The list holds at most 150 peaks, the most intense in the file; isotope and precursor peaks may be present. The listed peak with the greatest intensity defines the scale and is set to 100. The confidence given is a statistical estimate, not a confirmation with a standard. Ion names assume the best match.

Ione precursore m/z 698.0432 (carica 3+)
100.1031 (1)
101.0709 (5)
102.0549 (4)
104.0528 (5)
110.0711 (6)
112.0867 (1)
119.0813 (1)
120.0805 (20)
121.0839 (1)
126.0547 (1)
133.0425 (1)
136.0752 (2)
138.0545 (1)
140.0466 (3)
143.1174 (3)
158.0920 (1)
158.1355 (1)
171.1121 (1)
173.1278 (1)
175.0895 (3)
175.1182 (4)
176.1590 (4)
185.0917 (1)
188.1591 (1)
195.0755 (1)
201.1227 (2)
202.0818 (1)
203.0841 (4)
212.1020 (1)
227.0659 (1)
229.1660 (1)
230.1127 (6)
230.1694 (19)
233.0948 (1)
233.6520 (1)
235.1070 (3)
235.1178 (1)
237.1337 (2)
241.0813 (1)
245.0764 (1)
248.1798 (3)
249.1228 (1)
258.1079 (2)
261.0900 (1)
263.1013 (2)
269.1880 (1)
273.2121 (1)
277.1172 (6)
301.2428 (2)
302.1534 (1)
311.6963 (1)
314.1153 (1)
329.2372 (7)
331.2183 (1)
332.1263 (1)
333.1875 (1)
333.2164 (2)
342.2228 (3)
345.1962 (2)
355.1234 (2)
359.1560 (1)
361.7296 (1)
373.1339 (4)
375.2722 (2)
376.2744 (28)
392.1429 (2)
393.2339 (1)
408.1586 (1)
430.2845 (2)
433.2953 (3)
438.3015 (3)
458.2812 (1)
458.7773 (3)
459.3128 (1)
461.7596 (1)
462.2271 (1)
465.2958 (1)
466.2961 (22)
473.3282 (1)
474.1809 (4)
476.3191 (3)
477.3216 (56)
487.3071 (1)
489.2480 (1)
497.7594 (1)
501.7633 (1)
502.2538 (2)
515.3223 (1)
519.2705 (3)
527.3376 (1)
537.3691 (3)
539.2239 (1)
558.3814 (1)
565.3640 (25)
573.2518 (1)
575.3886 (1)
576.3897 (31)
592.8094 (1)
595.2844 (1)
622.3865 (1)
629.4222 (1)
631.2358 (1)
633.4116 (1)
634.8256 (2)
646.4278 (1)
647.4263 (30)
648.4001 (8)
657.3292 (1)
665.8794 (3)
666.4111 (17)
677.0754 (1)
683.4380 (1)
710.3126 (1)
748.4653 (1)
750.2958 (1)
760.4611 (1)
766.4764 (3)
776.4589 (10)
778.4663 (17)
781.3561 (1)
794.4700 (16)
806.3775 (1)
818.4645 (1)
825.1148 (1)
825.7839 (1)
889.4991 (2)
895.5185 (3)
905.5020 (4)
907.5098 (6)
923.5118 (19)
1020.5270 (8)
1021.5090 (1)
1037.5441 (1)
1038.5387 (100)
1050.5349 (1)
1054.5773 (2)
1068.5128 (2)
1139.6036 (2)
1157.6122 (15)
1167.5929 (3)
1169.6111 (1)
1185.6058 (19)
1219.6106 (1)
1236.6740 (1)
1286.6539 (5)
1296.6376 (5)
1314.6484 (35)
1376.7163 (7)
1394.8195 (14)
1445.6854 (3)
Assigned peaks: 101.07 is imm. Q; 102.05 is imm. E; 104.05 is imm. M; 110.07 is imm. H; 120.08 is imm. F; 121.08 is imm. F iso1; 143.12 is AV-CO internal; 171.11 is AV internal; 173.13 is VT-CO internal; 175.09 is MA-CO internal; 201.12 is VT internal; 203.08 is MA internal; 212.10 is TQ-H2O internal; 227.07 is ED-H2O internal; 230.11 is TQ internal; 230.17 is whole tag; 233.09 is EM-CO internal; 233.65 is b2^2+; 235.11 is DF-CO internal; 237.13 is HV internal; 245.08 is ED internal; 249.12 is FE-CO internal; 258.11 is QE internal; 261.09 is EM internal; 263.10 is DF internal; 277.12 is FE internal; 301.24 is a1; 302.15 is MAV internal; 314.12 is EMA-H2O internal; 329.24 is b1; 332.13 is EMA internal; 355.12 is QED-H2O internal; 359.16 is TQE internal; 373.13 is QED internal; 376.27 is y1; 392.14 is EDF internal; 408.16 is FEM internal; 438.30 is a2; 459.31 is y2-H2O; 466.30 is b2; 474.18 is TQED internal; 477.32 is y2; 537.37 is a3; 558.38 is y3-H2O; 565.36 is b3; 576.39 is y3; 629.42 is y4-H2O; 647.43 is y4; 648.40 is b4-H2O; 666.41 is b4; 760.46 is y5-H2O; 766.48 is a5; 776.46 is b5-H2O; 778.47 is y5; 794.47 is b5; 889.50 is y6-H2O; 895.52 is a6; 905.50 is b6-H2O; 907.51 is y6; 923.51 is b6; 1020.53 is b7-H2O; 1021.51 is b7-NH3; 1037.54 is y7-NH3; 1038.54 is b7; 1054.58 is y7; 1157.61 is a8; 1167.59 is b8-H2O; 1169.61 is y8; 1185.61 is b8; 1286.65 is a9; 1296.64 is b9-H2O; 1314.65 is b9; 1445.69 is b10
Likeliest peptide: [+229.1629]-VHVTQEDFEMAVTK[+229.1629]
Assignment confidence: 99%
Modified residues: a TMT 6/10/11-plex tag on the N-terminus and a TMT 6/10/11-plex tag on K14; Molecular formula: C87[13C]8H152N20[15N]2O28S; Calculated monoisotopic mass: 2091.1076 Da; Mass error: +0.1 ppm; Share of listed intensity explained: 84%; Backbone bonds with an ion: 13 of 13; Source protein: 26S proteasome regulatory subunit 8 (NEMVEDRAFT_v1g196829, A7RGH4); Position in protein: 368-381; Species: Nematostella vectensis; Measured neutral mass: 2091.108 Da; Order taken from the database: none

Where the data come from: The sample under study is from Nematostella vectensis. Sample conditions: material: decellularized mesoglea (extracellular matrix). Proteins were cut into peptides with trypsin. MS/MS acquired on Q Exactive.